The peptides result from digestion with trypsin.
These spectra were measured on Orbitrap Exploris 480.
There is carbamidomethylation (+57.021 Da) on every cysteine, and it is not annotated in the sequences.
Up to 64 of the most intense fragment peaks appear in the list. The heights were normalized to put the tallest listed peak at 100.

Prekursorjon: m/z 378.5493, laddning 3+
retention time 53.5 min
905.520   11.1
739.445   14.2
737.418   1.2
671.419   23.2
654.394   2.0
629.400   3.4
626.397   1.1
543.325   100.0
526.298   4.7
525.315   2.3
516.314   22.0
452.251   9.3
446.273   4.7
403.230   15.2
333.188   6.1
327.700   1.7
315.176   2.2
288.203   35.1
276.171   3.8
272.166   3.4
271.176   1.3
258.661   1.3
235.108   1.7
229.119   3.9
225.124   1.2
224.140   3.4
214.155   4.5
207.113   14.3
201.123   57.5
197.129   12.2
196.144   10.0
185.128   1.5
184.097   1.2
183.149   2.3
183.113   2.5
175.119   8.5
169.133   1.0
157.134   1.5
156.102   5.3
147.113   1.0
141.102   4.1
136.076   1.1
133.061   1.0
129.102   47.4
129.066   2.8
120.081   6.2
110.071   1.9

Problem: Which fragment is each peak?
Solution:
immonium F 120.081
y1 175.119
a2 201.123
SF-CO internal 207.113
b2 229.119
SF internal 235.108
y5²⁺ 272.166
FK internal 276.171
y3-H2O 315.176
y6-NH3²⁺ 327.700
y3 333.188
y4 446.273
y5-H2O 525.315
y5-NH3 526.298
y5 543.325
y6-NH3 654.394
y6 671.419
y8 905.520

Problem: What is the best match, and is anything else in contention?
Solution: DISFKPIGTR
ID confidence: firm

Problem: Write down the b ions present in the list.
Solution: b2.